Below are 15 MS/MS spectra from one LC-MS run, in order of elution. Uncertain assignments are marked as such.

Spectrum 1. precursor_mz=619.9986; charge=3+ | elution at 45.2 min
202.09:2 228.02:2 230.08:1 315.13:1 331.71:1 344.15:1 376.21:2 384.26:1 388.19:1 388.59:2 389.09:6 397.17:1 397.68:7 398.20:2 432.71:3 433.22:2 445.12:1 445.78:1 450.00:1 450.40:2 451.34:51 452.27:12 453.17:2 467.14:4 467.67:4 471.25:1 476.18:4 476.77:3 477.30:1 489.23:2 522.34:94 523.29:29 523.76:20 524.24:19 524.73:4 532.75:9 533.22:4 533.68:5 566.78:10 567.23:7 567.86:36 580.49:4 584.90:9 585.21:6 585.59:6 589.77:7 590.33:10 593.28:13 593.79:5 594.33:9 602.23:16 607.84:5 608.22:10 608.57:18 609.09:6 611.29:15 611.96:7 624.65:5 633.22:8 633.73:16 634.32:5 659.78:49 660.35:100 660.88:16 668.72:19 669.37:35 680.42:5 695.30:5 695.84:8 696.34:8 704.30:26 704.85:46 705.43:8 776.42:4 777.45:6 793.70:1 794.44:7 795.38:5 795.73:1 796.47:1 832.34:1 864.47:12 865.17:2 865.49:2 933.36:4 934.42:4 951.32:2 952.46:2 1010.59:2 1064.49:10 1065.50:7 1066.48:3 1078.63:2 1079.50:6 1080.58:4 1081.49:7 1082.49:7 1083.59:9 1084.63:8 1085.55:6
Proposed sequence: (tmtpro)-N(deam)GSDNASINSAAK(tmtpro)
Confidence: 0.95
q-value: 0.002
Peak annotations: 432.71 -> b6++, 451.34 -> y1, 452.27 -> y1 isotope, 476.18 -> b7++, 522.34 -> y2, 523.29 -> y2 isotope, 523.76 -> b8-H2O++, 532.75 -> b8++, 589.77 -> b9++, 590.33 -> y9++, 593.28 -> y3, 633.73 -> b10++, 659.78 -> b11-H2O++, 668.72 -> b11++, 680.42 -> y4, 704.30 -> b12++, 777.45 -> y5-NH3, 794.44 -> y5, 795.38 -> y5 isotope, 864.47 -> b6, 933.36 -> b7-H2O, 1064.49 -> b8

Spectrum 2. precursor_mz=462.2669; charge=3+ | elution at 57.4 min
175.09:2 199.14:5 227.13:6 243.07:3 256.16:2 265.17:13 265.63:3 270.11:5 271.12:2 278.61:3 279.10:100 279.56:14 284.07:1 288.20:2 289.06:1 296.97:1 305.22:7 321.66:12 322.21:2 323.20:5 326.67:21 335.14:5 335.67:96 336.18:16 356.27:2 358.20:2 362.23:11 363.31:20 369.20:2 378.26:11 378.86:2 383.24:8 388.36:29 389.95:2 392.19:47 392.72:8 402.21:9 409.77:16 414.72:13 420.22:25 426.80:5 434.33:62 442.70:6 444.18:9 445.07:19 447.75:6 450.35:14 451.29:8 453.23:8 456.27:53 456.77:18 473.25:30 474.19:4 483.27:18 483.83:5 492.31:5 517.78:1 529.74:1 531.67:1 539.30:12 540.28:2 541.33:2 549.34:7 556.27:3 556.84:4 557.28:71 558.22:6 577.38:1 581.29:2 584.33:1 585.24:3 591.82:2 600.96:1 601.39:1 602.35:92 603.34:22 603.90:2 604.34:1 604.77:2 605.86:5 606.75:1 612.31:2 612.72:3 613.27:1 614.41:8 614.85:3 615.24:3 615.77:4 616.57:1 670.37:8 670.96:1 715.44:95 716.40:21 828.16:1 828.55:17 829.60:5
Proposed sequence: (tmtpro)-N(deam)HLLEANLR
Confidence: 0.99
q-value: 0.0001
Peak annotations: 175.09 -> y1, 279.10 -> b2++, 335.67 -> b3++, 358.20 -> y6++, 383.24 -> b4-H2O++, 392.72 -> b4++, 402.21 -> y3, 414.72 -> y7++, 420.22 -> b1, 456.27 -> parent-H2O+++, 456.77 -> b5++, 473.25 -> y4, 474.19 -> y4 isotope, 483.27 -> y8++ or b6-H2O++, 492.31 -> b6++, 539.30 -> b2-H2O, 549.34 -> b7++, 557.28 -> b2, 558.22 -> b2 isotope, 602.35 -> y5, 603.34 -> y5 isotope, 605.86 -> b8++, 670.37 -> b3, 715.44 -> y6, 716.40 -> y6 isotope, 828.55 -> y7, 829.60 -> y7 isotope

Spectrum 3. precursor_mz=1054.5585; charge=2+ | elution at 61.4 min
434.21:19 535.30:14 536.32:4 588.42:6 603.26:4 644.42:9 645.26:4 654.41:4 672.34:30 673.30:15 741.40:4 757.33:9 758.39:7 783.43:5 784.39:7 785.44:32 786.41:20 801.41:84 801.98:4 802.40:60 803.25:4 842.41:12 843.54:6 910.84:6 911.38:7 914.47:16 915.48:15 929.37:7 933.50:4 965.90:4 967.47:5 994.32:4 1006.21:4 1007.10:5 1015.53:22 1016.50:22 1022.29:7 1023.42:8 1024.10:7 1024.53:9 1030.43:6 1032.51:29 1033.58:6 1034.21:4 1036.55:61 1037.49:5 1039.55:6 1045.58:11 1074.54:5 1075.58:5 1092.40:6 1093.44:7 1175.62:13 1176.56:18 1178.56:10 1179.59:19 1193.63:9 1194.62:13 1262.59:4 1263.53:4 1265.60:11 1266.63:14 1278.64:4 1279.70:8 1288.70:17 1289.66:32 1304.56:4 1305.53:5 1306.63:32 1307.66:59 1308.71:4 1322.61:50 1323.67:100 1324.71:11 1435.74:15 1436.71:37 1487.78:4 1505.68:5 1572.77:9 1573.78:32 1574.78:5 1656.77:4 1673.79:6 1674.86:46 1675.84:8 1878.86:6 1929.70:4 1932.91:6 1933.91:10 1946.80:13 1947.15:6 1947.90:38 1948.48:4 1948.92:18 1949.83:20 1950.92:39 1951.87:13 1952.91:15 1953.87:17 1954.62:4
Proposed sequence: (tmtpro)-ETHLGSYTLPTGSGNLR isolated at M+1
Confidence: 0.99
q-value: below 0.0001
Peak annotations: 434.21 -> b1, 535.30 -> b2, 536.32 -> b2 isotope, 603.26 -> y6, 644.42 -> a3, 654.41 -> b3-H2O, 672.34 -> b3, 673.30 -> b3 isotope, 757.33 -> a4, 783.43 -> y8-H2O, 784.39 -> y8-NH3, 785.44 -> b4, 786.41 -> b4 isotope, 801.41 -> y8, 842.41 -> b5, 843.54 -> b5 isotope, 911.38 -> b6-H2O, 914.47 -> y9, 929.37 -> b6, 1015.53 -> y10, 1074.54 -> b7-H2O, 1092.40 -> b7, 1175.62 -> b8-H2O, 1178.56 -> y11, 1193.63 -> b8, 1265.60 -> y12, 1278.64 -> a9, 1288.70 -> b9-H2O, 1304.56 -> y13-H2O, 1305.53 -> y13-NH3, 1306.63 -> b9, 1322.61 -> y13, 1435.74 -> y14, 1487.78 -> b11-NH3, 1572.77 -> y15, 1656.77 -> y16-NH3, 1673.79 -> y16, 1932.91 -> b16

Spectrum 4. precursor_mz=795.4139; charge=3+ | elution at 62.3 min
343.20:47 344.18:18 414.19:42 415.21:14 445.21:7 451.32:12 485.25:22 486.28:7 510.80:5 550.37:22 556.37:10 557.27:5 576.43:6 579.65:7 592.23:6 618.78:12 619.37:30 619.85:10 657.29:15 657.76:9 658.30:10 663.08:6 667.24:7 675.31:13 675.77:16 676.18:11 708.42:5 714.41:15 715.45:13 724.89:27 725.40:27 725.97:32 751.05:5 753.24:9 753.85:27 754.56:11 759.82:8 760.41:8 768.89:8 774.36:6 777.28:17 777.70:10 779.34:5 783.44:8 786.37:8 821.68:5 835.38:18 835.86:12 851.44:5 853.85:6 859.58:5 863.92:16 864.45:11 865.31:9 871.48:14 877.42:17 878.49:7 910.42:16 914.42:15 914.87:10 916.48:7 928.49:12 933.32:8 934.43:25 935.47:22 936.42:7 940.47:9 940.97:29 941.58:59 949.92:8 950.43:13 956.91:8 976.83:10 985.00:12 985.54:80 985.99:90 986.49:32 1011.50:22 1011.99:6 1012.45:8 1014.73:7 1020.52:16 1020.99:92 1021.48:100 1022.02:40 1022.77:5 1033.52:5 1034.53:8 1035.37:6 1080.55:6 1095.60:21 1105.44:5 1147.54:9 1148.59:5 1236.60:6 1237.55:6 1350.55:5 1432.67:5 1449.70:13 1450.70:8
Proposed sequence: (tmtpro)-SAAEESSGN(deam)VLVGYGTAAAPAR isolated at M+1
Confidence: 0.85
Other contenders: something else (confidence 0.15)
Peak annotations: 343.20 -> y3, 414.19 -> y4, 415.21 -> y4 isotope, 445.21 -> b2-H2O, 485.25 -> y5, 486.28 -> y5 isotope, 556.37 -> y6, 657.29 -> y7, 675.77 -> b11++, 714.41 -> y8, 725.40 -> b12++, 753.85 -> b13++, 774.36 -> b5-H2O, 835.38 -> b14++, 851.44 -> a6, 863.92 -> b15++, 877.42 -> y9, 878.49 -> y9 isotope, 914.42 -> b16++, 934.43 -> y10, 940.97 -> b17-H2O++, 950.43 -> b17++, 985.54 -> b18++, 1011.99 -> b19-H2O++, 1021.48 -> b19++, 1033.52 -> y11, 1237.55 -> b10, 1350.55 -> b11, 1432.67 -> b12-NH3, 1449.70 -> b12, 1450.70 -> b12 isotope

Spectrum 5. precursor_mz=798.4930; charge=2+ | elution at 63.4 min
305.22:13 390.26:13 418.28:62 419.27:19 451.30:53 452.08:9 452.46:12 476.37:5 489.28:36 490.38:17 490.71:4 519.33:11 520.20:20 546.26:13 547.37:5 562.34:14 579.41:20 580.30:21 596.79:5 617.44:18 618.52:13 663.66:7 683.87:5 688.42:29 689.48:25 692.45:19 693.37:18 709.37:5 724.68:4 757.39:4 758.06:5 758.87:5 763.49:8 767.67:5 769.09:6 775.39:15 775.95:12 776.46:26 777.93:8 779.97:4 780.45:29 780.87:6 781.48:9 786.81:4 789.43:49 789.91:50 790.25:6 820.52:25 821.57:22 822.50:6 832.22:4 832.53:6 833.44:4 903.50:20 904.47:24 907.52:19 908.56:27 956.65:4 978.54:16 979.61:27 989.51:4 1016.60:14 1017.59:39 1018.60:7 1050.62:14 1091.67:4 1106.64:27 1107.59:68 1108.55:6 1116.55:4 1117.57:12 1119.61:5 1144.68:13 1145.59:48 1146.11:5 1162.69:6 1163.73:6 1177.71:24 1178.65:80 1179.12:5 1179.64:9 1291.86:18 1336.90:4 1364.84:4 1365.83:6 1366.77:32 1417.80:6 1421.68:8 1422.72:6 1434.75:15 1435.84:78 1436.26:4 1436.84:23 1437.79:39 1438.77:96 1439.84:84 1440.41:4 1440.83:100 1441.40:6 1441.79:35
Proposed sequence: (tmtpro)-LAGAASGALQK(tmtpro) isolated at M+1
Confidence: 0.99
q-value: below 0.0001
Peak annotations: 390.26 -> a1, 418.28 -> b1, 419.27 -> b1 isotope, 451.30 -> y1, 489.28 -> b2, 546.26 -> b3, 547.37 -> b3 isotope, 562.34 -> y2-NH3, 579.41 -> y2, 617.44 -> b4, 688.42 -> b5, 692.45 -> y3, 757.39 -> b6-H2O, 763.49 -> y4, 775.39 -> b6, 789.43 -> parent-H2O++, 789.91 -> parent-NH3++, 820.52 -> y5, 832.53 -> b7, 903.50 -> b8, 907.52 -> y6, 978.54 -> y7, 1016.60 -> b9, 1106.64 -> y9, 1144.68 -> b10, 1177.71 -> y10

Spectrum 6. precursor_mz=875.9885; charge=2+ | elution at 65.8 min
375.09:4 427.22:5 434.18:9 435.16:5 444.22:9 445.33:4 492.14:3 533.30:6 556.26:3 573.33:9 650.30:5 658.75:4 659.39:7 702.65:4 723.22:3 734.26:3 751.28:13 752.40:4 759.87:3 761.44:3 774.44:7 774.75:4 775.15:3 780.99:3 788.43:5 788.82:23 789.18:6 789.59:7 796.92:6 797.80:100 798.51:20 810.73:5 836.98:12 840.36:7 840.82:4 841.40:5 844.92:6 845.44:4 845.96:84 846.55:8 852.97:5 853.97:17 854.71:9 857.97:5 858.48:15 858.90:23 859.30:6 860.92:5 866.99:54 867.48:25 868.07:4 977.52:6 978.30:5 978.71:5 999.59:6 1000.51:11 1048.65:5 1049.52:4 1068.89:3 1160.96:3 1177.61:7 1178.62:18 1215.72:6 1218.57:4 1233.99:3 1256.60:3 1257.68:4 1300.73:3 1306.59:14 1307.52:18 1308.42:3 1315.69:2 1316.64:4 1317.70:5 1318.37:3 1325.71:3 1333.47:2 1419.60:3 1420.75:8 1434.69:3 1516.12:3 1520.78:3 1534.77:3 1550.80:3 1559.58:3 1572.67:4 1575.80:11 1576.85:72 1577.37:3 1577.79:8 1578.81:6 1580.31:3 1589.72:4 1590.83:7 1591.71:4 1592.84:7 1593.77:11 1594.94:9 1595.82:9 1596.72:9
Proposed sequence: (tmtpro)-ETSELIAEELRR isolated at M+1
Confidence: 0.99
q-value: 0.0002
Peak annotations: 427.22 -> y3-NH3, 434.18 -> b1, 444.22 -> y3, 573.33 -> y4, 658.75 -> y11++, 723.22 -> a4, 751.28 -> b4, 752.40 -> b4 isotope, 788.82 -> b11++, 977.52 -> b6, 999.59 -> y8, 1048.65 -> b7, 1049.52 -> b7 isotope, 1177.61 -> b8, 1306.59 -> b9, 1316.64 -> y11, 1317.70 -> y11 isotope, 1419.60 -> b10, 1575.80 -> b11

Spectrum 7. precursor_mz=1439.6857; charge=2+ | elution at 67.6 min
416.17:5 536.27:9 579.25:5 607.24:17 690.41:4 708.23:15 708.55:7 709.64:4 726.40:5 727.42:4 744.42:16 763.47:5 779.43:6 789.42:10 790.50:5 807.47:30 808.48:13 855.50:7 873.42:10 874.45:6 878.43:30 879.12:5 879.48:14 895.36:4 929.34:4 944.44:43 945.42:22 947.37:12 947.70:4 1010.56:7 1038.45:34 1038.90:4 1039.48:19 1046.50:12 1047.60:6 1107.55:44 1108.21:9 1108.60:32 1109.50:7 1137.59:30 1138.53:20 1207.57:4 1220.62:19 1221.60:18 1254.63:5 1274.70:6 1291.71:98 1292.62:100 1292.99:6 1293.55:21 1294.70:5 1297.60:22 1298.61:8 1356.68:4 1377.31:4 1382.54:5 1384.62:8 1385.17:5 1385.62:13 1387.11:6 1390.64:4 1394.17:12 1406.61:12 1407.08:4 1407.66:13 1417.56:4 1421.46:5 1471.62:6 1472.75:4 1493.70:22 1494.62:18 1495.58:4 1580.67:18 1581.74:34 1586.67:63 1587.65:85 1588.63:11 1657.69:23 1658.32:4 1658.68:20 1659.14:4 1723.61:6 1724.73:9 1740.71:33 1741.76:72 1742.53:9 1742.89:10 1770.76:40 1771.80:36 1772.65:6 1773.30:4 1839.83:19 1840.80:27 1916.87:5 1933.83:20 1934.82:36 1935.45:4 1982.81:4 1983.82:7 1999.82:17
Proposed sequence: (tmtpro)-SSGATVAC(cam)VC(cam)SSDALYAEQAEAVAR isolated at M+1
Confidence: 0.99
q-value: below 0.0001
Peak annotations: 416.17 -> y4, 536.27 -> b3, 579.25 -> a4, 607.24 -> b4, 690.41 -> b5-H2O, 708.23 -> b5, 726.40 -> y7-H2O, 744.42 -> y7, 779.43 -> a6, 789.42 -> b6-H2O, 790.50 -> b6-H2O isotope, 807.47 -> b6, 808.48 -> b6 isotope, 855.50 -> y8-H2O, 873.42 -> y8, 874.45 -> y8 isotope, 878.43 -> b7, 944.44 -> y9, 945.42 -> y9 isotope, 1010.56 -> a8, 1038.45 -> b8, 1107.55 -> y10, 1137.59 -> b9, 1138.53 -> b9 isotope, 1220.62 -> y11, 1291.71 -> y12, 1292.62 -> y12 isotope, 1297.60 -> b10, 1298.61 -> b10 isotope, 1356.68 -> a11, 1384.62 -> b11, 1406.61 -> y13, 1471.62 -> b12, 1472.75 -> b12 isotope, 1493.70 -> y14, 1494.62 -> y14 isotope, 1580.67 -> y15, 1586.67 -> b13, 1657.69 -> b14, 1740.71 -> y16, 1770.76 -> b15, 1771.80 -> b15 isotope, 1839.83 -> y17, 1916.87 -> b16-NH3, 1933.83 -> b16, 1982.81 -> y18-NH3, 1999.82 -> y18

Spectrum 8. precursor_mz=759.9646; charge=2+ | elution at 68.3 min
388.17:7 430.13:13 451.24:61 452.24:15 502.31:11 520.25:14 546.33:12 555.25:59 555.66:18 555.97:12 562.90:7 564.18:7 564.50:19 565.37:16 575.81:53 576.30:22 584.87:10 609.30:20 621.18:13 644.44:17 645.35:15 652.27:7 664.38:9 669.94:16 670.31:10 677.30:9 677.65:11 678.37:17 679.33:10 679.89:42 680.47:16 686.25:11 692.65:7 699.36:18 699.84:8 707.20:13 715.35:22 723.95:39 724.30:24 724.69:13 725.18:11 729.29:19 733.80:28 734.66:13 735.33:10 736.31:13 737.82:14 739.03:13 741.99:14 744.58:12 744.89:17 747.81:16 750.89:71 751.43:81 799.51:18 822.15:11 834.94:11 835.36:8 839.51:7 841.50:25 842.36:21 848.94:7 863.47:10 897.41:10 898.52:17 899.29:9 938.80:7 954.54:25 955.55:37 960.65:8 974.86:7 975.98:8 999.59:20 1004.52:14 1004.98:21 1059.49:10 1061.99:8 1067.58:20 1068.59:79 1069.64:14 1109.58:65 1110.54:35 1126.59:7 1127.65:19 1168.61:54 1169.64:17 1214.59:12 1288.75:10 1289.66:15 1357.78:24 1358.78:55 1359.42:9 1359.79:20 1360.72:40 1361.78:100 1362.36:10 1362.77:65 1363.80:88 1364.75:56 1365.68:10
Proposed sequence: (tmtpro)-SGATGYLLK(tmtpro) isolated at M+1
Confidence: 0.99
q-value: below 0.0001
Peak annotations: 451.24 -> y1, 452.24 -> y1 isotope, 502.31 -> b3-H2O, 520.25 -> b3, 546.33 -> y2-H2O, 564.50 -> y2, 621.18 -> b4, 677.65 -> y3, 678.37 -> b5, 750.89 -> parent-H2O++, 751.43 -> parent-NH3++, 841.50 -> b6, 897.41 -> y5, 954.54 -> b7, 1067.58 -> b8, 1126.59 -> y8

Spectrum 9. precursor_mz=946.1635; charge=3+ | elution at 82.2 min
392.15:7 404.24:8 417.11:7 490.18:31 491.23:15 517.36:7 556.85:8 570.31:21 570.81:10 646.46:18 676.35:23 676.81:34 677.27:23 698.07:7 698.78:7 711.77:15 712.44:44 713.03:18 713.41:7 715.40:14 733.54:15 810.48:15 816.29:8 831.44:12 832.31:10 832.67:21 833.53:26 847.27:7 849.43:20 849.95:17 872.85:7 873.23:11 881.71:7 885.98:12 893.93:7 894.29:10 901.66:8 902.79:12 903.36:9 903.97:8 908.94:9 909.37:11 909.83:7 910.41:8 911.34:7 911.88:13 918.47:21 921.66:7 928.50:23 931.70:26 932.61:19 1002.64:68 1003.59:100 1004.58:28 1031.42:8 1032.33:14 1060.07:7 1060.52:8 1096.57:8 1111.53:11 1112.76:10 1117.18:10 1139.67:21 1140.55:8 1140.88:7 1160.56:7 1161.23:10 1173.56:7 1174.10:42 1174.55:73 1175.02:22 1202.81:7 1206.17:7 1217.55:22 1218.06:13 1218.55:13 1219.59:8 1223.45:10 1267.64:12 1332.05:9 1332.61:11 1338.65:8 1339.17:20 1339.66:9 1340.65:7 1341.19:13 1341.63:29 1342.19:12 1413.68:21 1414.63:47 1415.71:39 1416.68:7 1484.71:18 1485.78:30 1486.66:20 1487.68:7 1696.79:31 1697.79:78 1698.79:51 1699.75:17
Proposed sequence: (tmtpro)-VLESVVAHPDAPVGEAELLDGEER isolated at M+1
Confidence: 0.99
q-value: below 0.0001
Peak annotations: 404.24 -> b1, 490.18 -> y4, 517.36 -> b2, 570.31 -> b8++, 646.46 -> b3, 676.81 -> b10++, 715.40 -> b4-H2O, 733.54 -> b4, 831.44 -> y7, 893.93 -> b15-H2O++, 931.70 -> b6, 932.61 -> b6 isotope, 1002.64 -> b7 or y19++, 1031.42 -> y9, 1060.07 -> b18++, 1139.67 -> b8, 1140.55 -> b8 isotope, 1160.56 -> y10, 1174.10 -> b20++, 1217.55 -> y11, 1413.68 -> y13, 1484.71 -> y14, 1696.79 -> y16

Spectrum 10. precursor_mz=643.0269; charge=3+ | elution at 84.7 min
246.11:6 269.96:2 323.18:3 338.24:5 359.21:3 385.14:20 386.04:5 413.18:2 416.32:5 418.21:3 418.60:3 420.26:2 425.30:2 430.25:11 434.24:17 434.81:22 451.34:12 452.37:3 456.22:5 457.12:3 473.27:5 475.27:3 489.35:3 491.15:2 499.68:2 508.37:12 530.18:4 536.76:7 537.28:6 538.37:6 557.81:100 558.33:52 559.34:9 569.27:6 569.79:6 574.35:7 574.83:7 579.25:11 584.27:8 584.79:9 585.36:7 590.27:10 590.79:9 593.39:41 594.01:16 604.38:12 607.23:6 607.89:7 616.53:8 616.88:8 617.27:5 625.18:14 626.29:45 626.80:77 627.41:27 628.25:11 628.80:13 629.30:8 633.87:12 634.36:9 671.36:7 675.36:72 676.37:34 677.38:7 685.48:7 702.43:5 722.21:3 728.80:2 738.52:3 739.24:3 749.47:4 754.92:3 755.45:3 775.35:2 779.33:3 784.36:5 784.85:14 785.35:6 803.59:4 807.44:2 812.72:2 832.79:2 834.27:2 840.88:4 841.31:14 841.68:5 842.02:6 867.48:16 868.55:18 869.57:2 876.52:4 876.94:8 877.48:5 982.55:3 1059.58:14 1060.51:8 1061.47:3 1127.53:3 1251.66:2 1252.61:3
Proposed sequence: (tmtpro)-ADIAPDGDPVLQALAR isolated at M+1
Confidence: 0.99
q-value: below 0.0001
Peak annotations: 246.11 -> y2, 359.21 -> y3, 430.25 -> y4, 434.24 -> y8++, 473.27 -> b2-H2O, 558.33 -> y5, 559.34 -> y5 isotope, 579.25 -> b9++, 604.38 -> b3, 626.80 -> y12++, 628.80 -> b10++, 671.36 -> y6, 675.36 -> b4, 676.37 -> b4 isotope, 784.85 -> b13++, 841.31 -> b14++, 867.48 -> y8 or b15-H2O++, 876.52 -> b15++, 982.55 -> y9, 1059.58 -> b8, 1060.51 -> b8 isotope, 1251.66 -> y12

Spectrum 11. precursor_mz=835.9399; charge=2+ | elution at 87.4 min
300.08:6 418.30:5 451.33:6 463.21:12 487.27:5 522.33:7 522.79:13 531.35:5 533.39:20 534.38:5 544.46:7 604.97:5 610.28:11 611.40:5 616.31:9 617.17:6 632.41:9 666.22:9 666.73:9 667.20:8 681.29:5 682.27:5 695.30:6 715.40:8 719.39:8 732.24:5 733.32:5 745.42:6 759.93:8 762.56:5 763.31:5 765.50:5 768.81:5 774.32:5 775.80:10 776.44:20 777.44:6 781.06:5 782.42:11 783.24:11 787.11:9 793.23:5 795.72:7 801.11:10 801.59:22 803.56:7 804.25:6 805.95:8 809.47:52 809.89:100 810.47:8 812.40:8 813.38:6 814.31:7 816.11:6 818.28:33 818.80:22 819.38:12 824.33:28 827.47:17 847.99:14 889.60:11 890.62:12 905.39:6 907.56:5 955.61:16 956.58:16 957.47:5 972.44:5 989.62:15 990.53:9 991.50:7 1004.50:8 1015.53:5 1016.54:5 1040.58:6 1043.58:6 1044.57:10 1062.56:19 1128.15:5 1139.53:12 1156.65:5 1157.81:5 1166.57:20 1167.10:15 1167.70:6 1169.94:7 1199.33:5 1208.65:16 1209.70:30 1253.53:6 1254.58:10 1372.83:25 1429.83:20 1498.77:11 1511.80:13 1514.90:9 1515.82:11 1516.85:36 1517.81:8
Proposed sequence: (tmtpro)-IDVSGLTAFYGSH
Confidence: 0.90
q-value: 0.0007
Peak annotations: 300.08 -> y3, 418.30 -> b1, 463.21 -> y4, 533.39 -> b2, 534.38 -> b2 isotope, 610.28 -> y5, 611.40 -> y5 isotope, 632.41 -> b3, 681.29 -> y6, 719.39 -> b4, 776.44 -> b5, 777.44 -> b5 isotope, 782.42 -> y7, 889.60 -> b6, 972.44 -> b7-H2O, 1043.58 -> b8-H2O, 1208.65 -> b9, 1253.53 -> y12, 1515.82 -> b12

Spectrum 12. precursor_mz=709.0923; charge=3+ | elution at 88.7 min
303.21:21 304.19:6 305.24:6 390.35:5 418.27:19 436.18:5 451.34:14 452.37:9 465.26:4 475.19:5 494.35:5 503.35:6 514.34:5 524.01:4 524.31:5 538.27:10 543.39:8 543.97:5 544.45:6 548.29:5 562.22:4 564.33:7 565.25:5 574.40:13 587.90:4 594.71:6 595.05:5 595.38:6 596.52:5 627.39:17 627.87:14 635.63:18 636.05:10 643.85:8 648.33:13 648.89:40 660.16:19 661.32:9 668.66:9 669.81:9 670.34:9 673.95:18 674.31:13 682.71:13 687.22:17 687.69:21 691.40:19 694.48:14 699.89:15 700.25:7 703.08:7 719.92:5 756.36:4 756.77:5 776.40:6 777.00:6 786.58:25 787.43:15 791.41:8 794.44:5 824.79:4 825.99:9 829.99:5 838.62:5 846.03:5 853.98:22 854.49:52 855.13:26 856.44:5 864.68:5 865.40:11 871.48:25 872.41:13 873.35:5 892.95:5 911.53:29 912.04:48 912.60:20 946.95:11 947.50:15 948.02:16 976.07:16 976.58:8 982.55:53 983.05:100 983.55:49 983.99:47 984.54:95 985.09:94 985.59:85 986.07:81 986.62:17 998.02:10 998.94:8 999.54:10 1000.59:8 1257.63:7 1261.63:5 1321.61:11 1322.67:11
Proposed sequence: (tmtpro)-IGVLVPLTRPGWVEAGR isolated at M+1
Confidence: 0.99
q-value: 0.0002
Peak annotations: 303.21 -> y3, 390.35 -> a1, 418.27 -> b1, 436.18 -> y8++, 574.40 -> b3, 627.39 -> b9++, 756.36 -> y7-H2O, 786.58 -> b5, 787.43 -> b5 isotope, 853.98 -> y16++, 871.48 -> y8, 872.41 -> y8 isotope, 912.04 -> b14++, 946.95 -> b15++, 976.07 -> b16++

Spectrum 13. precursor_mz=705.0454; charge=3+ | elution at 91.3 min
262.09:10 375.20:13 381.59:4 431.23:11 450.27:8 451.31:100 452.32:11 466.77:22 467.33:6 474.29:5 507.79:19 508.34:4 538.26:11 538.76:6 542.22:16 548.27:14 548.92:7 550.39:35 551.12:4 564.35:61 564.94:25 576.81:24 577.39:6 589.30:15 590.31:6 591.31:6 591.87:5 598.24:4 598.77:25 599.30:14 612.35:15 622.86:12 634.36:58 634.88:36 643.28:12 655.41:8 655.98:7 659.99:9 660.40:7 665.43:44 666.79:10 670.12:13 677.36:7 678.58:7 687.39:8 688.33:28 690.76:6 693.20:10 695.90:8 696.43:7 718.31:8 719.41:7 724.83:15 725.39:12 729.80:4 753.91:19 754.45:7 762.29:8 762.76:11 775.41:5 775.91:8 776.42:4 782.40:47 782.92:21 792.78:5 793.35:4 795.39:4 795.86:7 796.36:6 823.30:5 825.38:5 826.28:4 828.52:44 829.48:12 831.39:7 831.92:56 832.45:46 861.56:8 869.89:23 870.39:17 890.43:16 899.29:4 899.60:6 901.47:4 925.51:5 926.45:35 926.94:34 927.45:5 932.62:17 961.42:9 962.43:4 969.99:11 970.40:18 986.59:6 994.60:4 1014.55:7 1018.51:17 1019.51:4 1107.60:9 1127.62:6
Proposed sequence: (tmtpro)-TVAWVAYGADSVDVLSR
Confidence: 0.90
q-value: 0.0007
Peak annotations: 262.09 -> y2, 375.20 -> y3, 474.29 -> y4, 576.81 -> b8++, 589.30 -> y5, 590.31 -> y5 isotope, 612.35 -> b9++, 670.12 -> b10++, 688.33 -> y6, 775.41 -> y7, 861.56 -> b5, 869.89 -> b14++, 890.43 -> y8, 926.45 -> b15++, 932.62 -> b6, 961.42 -> y9, 962.43 -> y9 isotope, 970.40 -> b16++, 1018.51 -> y10, 1019.51 -> y10 isotope

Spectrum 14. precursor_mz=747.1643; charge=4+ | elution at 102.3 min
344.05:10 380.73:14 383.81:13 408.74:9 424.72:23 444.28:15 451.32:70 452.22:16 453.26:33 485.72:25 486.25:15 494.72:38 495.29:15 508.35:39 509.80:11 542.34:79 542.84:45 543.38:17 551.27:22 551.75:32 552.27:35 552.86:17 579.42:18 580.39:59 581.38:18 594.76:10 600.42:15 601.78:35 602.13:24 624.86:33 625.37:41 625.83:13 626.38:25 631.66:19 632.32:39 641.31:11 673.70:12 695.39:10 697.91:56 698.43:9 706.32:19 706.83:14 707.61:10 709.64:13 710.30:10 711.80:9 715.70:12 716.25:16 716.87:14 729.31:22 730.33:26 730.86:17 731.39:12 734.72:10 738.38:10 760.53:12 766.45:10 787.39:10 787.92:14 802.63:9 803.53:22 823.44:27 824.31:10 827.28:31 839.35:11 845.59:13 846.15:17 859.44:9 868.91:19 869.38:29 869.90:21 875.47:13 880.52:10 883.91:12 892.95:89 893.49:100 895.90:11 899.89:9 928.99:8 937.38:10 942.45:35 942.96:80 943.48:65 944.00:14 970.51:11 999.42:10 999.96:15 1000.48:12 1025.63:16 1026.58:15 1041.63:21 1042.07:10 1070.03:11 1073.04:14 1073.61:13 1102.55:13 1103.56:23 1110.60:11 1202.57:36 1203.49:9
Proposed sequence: (tmtpro)-GLANVGATIFYNPLPETVGWEK(tmtpro) isolated at M+1
Confidence: 0.70
Other contenders: (tmtpro)-GLANVGATIFYN(deam)PLPETVGWEK(tmtpro) (confidence 0.15)
A deamidated peptide is hard to tell from a heavier isotope of the unmodified one.
Peak annotations (top candidate): 451.32 -> y1, 452.22 -> y1 isotope, 580.39 -> y2, 581.38 -> y2 isotope, 766.45 -> y3, 787.39 -> y11++, 823.44 -> y4, 824.31 -> y4 isotope, 868.91 -> y12++ or b14++, 942.96 -> y13++

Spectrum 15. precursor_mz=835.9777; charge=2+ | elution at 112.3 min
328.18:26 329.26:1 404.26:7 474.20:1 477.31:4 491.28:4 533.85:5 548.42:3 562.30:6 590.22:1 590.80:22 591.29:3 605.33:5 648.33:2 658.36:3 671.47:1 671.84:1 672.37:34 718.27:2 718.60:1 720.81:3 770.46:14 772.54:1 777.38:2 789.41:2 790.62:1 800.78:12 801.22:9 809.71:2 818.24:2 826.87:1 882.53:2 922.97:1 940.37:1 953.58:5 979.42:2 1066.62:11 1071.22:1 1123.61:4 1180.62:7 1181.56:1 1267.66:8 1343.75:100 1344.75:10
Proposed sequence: (tmtpro)-VPFSFALGGYPVL
Confidence: 0.99
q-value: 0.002
Peak annotations: 328.18 -> y3, 404.26 -> b1, 491.28 -> y4, 548.42 -> y5, 605.33 -> y6, 882.53 -> b5, 953.58 -> b6, 1066.62 -> b7, 1123.61 -> b8, 1180.62 -> b9, 1181.56 -> b9 isotope, 1267.66 -> y12, 1343.75 -> b10, 1344.75 -> b10 isotope

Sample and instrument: Species of origin: Streptomyces formicae. Sample conditions: material: whole-cell biomass; medium: SFM agar; time: 5 days growth. Cleaved with trypsin. Instrument: Orbitrap Eclipse (fragmentation by CID). Fragment masses are of low resolution, good to about 0.5 m/z.